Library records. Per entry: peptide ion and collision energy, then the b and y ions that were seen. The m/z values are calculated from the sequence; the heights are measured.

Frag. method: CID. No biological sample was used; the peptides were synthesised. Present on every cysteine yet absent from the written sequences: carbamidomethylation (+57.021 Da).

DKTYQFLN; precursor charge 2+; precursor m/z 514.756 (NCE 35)
244.129 8 b2
246.145 8 y2
318.653 1 b5++
345.177 4 b3
392.187 3 b6++
393.213 45 y3
448.729 19 b7++
457.243 2 y7++
508.240 7 b4
521.272 6 y4
636.299 49 b5
684.335 6 y5
783.367 19 b6
785.383 24 y6
896.451 100 b7
913.478 1 y7

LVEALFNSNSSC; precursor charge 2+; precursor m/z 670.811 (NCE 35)
213.160 8 b2
266.081 8 y2
342.202 11 b3
353.113 9 y3
413.239 22 b4
467.155 21 y4
526.324 85 b5
554.188 71 y5
673.392 2 b6
787.435 42 b7
815.299 100 y7
874.467 14 b8
928.383 25 y8
988.510 13 b9
999.420 18 y9
1075.542 14 b10
1128.463 7 y10
1162.574 26 b11
1227.531 1 y11

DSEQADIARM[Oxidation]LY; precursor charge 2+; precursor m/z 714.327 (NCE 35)
203.066 1 b2
295.165 3 y2
332.109 1 b3
442.201 5 y3
449.229 1 y7++
460.167 3 b4
484.747 1 y8++
493.731 5 b9++
531.205 7 b5
548.776 2 y9++
567.248 100 b10++
598.302 16 y4
613.298 2 y10++
623.790 52 b11++
646.231 4 b6
669.339 19 y5
759.316 9 b7
782.423 6 y6
830.353 10 b8
897.450 10 y7
968.487 8 y8
986.454 10 b9
1096.546 2 y9
1133.489 15 b10
1225.588 1 y10
1246.573 5 b11
1312.620 1 y11

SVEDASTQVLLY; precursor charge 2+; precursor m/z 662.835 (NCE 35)
187.108 1 b2
295.165 32 y2
316.150 4 b3
408.249 6 y3
431.177 3 b4
502.214 7 b5
507.318 11 y4
589.246 9 b6
635.376 36 y5
690.294 2 b7
736.424 7 y6
818.353 2 b8
823.456 7 y7
894.493 1 y8
917.421 8 b9
1009.520 1 y9
1030.505 100 b10
1143.589 39 b11

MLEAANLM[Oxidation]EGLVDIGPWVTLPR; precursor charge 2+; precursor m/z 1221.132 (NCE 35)
374.174 1 b3
385.256 3 y3
445.212 1 b4
486.303 11 y4
516.249 1 b5
585.372 6 y5
630.292 1 b6
683.398 4 y12++
743.376 3 b7
771.451 1 y6
776.430 1 y14++
849.948 1 y15++
868.504 22 y7
890.411 3 b8
906.490 1 y16++
925.525 100 y8
963.511 1 y17++
1019.454 4 b9
1034.548 1 y19++
1038.609 19 y9
1076.475 3 b10
1099.070 1 y20++
1153.636 62 y10
1155.612 5 y21++
1189.559 18 b11
1252.705 21 y11
1288.628 16 b12
1365.789 4 y12
1403.655 11 b13
1422.810 14 y13
1516.739 30 b14
1551.853 11 y14
1573.760 8 b15
1670.813 1 b16
1698.888 10 y15
1811.972 3 y16
1856.892 2 b17
1926.015 3 y17
1955.961 5 b18
1997.052 1 y18

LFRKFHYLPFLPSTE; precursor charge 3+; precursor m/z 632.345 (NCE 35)
209.134 1 b3++
249.108 10 y2
261.160 1 b2
273.182 1 b4++
346.716 1 b5++
417.261 1 b3
433.193 72 y4
545.356 1 b4
546.277 5 y5
602.306 2 y10++
675.380 11 b10++
692.424 1 b5
693.345 1 y6
731.922 100 b11++
739.888 1 y12++
780.448 9 b12++
790.398 4 y7
817.938 1 y13++
823.964 33 b13++
829.483 1 b6
874.488 37 b14++
891.472 1 y14++
903.482 1 y8
992.547 1 b7
1066.546 1 y9
1105.630 1 b8
1202.683 1 b9
1203.604 1 y10
1349.752 1 b10
1462.836 1 b11

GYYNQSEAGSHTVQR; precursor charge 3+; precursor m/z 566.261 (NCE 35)
175.119 1 y1
221.092 5 b2
303.178 1 y2
320.680 1 y5++
364.196 1 y6++
384.155 5 b3
392.707 2 y7++
402.246 1 y3
428.225 5 y8++
498.198 2 b4
503.294 1 y4
536.263 21 y10++
597.744 1 b11++
600.292 10 y11++
626.257 3 b5
640.353 1 y5
657.313 52 y12++
697.802 1 b13++
713.289 1 b6
727.385 1 y6
738.845 100 y13++
784.406 1 y7
820.377 1 y14++
842.332 1 b7
855.443 1 y8
913.369 1 b8
970.390 1 b9
984.486 1 y9
1057.422 1 b10
1071.518 1 y10